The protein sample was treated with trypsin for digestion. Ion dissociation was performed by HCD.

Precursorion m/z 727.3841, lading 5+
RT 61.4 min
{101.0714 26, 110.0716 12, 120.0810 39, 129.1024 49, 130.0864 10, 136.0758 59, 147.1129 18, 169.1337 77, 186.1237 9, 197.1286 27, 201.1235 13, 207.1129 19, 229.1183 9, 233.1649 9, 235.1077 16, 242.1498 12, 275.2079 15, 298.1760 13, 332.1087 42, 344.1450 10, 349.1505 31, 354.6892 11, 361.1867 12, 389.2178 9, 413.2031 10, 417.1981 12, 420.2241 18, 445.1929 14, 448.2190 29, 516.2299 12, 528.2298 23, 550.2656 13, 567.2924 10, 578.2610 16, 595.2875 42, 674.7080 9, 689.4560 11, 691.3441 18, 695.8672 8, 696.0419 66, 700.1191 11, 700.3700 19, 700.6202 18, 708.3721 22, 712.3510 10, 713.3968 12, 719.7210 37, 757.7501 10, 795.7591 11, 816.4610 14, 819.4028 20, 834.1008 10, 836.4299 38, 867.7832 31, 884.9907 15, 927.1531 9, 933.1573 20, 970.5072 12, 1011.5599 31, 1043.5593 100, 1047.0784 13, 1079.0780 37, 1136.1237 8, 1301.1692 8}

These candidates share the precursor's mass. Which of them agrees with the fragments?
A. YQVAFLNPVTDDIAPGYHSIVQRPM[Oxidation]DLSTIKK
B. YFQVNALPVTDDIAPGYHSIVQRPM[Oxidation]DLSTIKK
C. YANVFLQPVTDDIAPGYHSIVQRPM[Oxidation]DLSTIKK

C
Matched b and y ions stand at 15 for A, 15 for B and 20 for C.

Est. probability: 99%
Peaks accounted for: [(147.1129, "y1"), (275.2079, "y2"), (689.4560, "y6"), (816.4610, "y14²⁺"), (884.9907, "y15²⁺"), (1043.5593, "y18²⁺"), (696.0419, "y18³⁺"), (1079.0780, "y19²⁺"), (719.7210, "y19³⁺"), (795.7591, "y21³⁺"), (834.1008, "y22³⁺"), (1301.1692, "y23²⁺"), (867.7832, "y23³⁺"), (933.1573, "y25³⁺"), (235.1077, "b2"), (349.1505, "b3"), (448.2190, "b4"), (595.2875, "b5"), (708.3721, "b6"), (836.4299, "b7"), (129.1024, "y1-H2O"), (130.0864, "y1-NH3"), (1011.5599, "y18-CH4SO²⁺"), (1047.0784, "y19-CH4SO²⁺"), (578.2610, "b5-NH3"), (691.3441, "b6-NH3"), (819.4028, "b7-NH3"), (207.1129, "a2"), (420.2241, "a4"), (567.2924, "a5"), (169.1337, "internal PV-CO"), (197.1286, "internal PV"), (201.1235, "internal VT"), (229.1183, "internal DI"), (242.1498, "internal LQ"), (298.1760, "internal PVT"), (332.1087, "internal TDD"), (344.1450, "internal DDI"), (361.1867, "internal NVF"), (389.2178, "internal FLQ"), (413.2031, "internal PVTD"), (417.1981, "internal DLST"), (445.1929, "internal TDDI"), (528.2298, "internal PVTDD"), (101.0714, "Q immonium"), (110.0716, "H immonium"), (120.0810, "F immonium"), (136.0758, "Y immonium")]